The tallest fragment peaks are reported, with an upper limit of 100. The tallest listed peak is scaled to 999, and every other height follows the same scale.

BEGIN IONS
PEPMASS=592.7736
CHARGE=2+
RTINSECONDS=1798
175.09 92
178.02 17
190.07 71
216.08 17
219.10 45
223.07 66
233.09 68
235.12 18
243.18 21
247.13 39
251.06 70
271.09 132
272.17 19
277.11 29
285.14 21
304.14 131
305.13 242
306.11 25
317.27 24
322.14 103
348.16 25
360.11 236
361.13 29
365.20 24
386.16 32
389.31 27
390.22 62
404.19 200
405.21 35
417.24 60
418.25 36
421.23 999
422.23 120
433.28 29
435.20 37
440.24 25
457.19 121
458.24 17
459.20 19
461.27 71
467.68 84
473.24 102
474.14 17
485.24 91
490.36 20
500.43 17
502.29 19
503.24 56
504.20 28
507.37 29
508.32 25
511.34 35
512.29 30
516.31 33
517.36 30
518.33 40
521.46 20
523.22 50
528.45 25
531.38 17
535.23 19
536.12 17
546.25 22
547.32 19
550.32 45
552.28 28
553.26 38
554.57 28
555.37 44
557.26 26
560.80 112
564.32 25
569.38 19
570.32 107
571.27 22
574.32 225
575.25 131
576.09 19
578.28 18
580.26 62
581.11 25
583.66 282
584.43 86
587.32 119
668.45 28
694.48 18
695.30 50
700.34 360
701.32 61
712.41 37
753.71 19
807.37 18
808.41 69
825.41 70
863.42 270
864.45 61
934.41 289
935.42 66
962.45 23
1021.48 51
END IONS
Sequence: YSAYLNIHM(ox)G
Certainty: firm, 99%
Modified residues: oxidation on M9 | Explained intensity: 45% | Precursor neutral mass: 1183.533 Da | Peptide ends: one end was not made by the enzyme
Fragment assignments: 233.09 -> b2-H2O | 251.06 -> b2 | 304.14 -> b3-H2O | 305.13 -> b3-NH3 | 322.14 -> b3 | 360.11 -> y3 | 361.13 -> y3 iso1 | 457.19 -> a4 | 467.68 -> y8^2 | 473.24 -> y4 | 474.14 -> y4 iso1 | 485.24 -> b4 | 570.32 -> a5 or y5-NH3 | 580.26 -> b5-H2O | 581.11 -> b5-H2O iso1 | 583.66 -> parent-H2O^2 | 587.32 -> y5 | 695.30 -> b6-NH3 | 700.34 -> y6 | 701.32 -> y6 iso1 | 712.41 -> b6 | 808.41 -> b7-NH3 | 825.41 -> b7 | 863.42 -> y7 | 864.45 -> y7 iso1 | 934.41 -> y8 | 935.42 -> y8 iso1 | 962.45 -> b8 | 1021.48 -> y9

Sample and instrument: The sample: run type: standard; material: synthetic tryptic peptide pool. Acquisition: CID on Orbitrap Fusion ETD. Fragments were measured at unit resolution, so match them within 0.5 m/z. No biological sample was used; the peptides were synthesised.